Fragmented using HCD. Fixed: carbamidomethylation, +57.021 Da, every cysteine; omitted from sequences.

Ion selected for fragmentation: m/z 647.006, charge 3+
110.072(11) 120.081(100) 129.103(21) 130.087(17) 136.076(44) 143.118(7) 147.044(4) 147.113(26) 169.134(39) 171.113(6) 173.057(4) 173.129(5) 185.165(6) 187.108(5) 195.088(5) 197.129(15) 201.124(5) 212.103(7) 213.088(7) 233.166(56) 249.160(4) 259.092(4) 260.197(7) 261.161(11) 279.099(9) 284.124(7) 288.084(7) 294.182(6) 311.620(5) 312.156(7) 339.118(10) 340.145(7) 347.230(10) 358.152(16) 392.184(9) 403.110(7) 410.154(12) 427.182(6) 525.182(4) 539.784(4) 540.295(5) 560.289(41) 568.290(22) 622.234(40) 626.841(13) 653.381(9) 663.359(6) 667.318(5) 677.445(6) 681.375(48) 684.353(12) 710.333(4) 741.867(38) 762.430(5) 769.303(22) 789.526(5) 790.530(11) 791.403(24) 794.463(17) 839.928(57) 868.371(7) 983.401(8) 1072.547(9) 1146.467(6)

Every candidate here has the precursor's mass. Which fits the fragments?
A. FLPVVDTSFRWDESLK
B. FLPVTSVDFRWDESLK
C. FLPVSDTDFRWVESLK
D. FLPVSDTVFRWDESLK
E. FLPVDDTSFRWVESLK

FLPVDDTSFRWVESLK, labeled E.

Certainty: confident
Peak labels: imm. F 120.081, y14++ 839.928, a2 233.166, y14+++ 560.289, y12++ 741.867, y1 147.113, y13++ 791.403, y1-H2O 129.103, y1-NH3 130.087, y10++ 626.841, y11++ 684.353, b2 261.161, y3 347.230, int(PVD) 312.156, y2 260.197, int(PVDD) 427.182